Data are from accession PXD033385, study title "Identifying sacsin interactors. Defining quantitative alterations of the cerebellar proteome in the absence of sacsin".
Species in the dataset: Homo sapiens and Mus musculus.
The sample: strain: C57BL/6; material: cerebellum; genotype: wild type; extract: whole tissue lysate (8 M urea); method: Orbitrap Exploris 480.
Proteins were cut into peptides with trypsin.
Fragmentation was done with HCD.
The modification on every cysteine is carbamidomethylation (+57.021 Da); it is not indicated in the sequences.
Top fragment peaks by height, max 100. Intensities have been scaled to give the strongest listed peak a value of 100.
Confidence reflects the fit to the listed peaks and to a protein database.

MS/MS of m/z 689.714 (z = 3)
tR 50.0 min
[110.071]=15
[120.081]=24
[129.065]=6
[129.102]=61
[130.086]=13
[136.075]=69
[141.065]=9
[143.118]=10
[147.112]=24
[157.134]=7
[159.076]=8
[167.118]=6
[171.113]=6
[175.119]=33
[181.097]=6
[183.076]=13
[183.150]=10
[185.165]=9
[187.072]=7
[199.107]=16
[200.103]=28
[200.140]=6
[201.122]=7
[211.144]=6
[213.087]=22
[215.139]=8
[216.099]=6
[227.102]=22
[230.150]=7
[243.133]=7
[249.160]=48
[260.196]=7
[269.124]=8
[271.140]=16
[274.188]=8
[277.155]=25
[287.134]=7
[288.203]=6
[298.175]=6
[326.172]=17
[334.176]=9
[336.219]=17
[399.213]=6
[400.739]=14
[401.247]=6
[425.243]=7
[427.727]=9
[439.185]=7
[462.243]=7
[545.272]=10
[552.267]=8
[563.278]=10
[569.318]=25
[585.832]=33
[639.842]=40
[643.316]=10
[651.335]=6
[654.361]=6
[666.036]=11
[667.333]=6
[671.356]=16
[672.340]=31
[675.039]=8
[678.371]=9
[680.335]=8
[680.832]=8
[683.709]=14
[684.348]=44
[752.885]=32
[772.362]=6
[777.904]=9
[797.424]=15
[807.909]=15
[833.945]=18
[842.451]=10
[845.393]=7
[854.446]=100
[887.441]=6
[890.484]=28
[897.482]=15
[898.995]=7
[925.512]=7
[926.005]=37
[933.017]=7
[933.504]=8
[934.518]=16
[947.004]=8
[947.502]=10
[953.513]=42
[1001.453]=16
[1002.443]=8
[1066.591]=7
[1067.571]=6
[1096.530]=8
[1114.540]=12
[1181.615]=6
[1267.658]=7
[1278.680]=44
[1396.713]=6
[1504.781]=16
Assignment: AQALLERDGLAEEVQRLR (confidence 99%)
Modifications: none | Molecular formula: C87H151N29O29 | Share of listed intensity explained: 24% | Bond coverage: 10 of 17 | From protein: Alpha-internexin (Ina, P46660) | Protein positions: 162-179 | Protein's organism: Mus musculus | Precursor neutral mass: 2066.120 Da | Residues the ladder does not order: L5-D8, G9-L10, A11-E12, V14-R16
Fragment annotation:
* 175.119 = y1
* 183.076 = b2-NH3
* 200.103 = b2
* 271.140 = b3
* 288.203 = y2
* 336.219 = y5++
* 400.739 = y6++
* 585.832 = y10++
* 666.036 = y17+++
* 683.709 = prec-H2O+++
* 833.945 = y14-NH3++
* 842.451 = y14++
* 890.484 = b16++
* 897.482 = b8
* 898.995 = y15++
* 925.512 = y16-H2O++
* 926.005 = y16-NH3++
* 934.518 = y16++
* 947.004 = b17++
* 947.502 = b17++ 13C
* 1067.571 = b10
* 1267.658 = b12
* 1396.713 = b13
Looks chimeric with: YLGTQPEPDIVGLDSGHIR (3+, m/z 689.69): b2 277.155, b3 334.176, b5 563.278, y5 569.318, y7 797.424, y8 854.446, y9 953.513, b9 1001.453, b10 1114.540, y12 1278.680, y14 1504.781